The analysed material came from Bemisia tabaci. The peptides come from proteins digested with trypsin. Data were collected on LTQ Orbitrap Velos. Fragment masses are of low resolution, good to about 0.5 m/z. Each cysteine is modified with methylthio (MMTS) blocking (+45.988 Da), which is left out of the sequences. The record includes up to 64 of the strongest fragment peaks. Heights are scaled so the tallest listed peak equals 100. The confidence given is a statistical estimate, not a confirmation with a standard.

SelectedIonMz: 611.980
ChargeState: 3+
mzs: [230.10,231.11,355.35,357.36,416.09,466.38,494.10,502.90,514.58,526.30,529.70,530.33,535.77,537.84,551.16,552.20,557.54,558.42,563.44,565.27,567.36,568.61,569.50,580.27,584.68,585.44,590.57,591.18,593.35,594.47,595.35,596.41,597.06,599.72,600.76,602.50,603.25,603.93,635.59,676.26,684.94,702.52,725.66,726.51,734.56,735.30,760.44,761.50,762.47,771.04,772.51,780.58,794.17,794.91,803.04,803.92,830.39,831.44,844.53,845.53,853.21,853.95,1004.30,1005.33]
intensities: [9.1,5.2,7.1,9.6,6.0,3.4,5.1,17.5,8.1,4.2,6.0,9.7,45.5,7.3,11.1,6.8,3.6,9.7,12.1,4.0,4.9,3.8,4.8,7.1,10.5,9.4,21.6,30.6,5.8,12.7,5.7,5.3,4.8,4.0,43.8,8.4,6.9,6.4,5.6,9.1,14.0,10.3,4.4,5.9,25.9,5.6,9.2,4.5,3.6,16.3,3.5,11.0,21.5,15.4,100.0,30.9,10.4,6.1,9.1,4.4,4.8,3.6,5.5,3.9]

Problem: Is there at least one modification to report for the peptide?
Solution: Yes. To report: oxidation on M9.

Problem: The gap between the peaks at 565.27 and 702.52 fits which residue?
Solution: The step is 137.25; histidine (H) has residue mass 137.06 and matches it.

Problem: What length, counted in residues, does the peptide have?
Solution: Number of residues: 15.

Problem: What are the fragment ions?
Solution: 526.30: y4, 760.44: y6, 502.90: y8^2, 635.59: y10^2, 684.94: y11^2, 734.56: y12^2, 803.04: y13^2, 535.77: y13^3, 230.10: b2, 466.38: b4, 565.27: b5, 702.52: b6, 830.39: b7, 537.84: b9^2, 780.58: b13^2, 844.53: b14^2, 563.44: b14^3, 761.50: y6 isotope, 831.44: b7 isotope

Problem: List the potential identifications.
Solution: TKHVVHQPM(+15.99)PHNHQK (very strong, 99%)

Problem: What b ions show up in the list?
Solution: b2, b4, b5, b6, b7, b9, b13 and b14.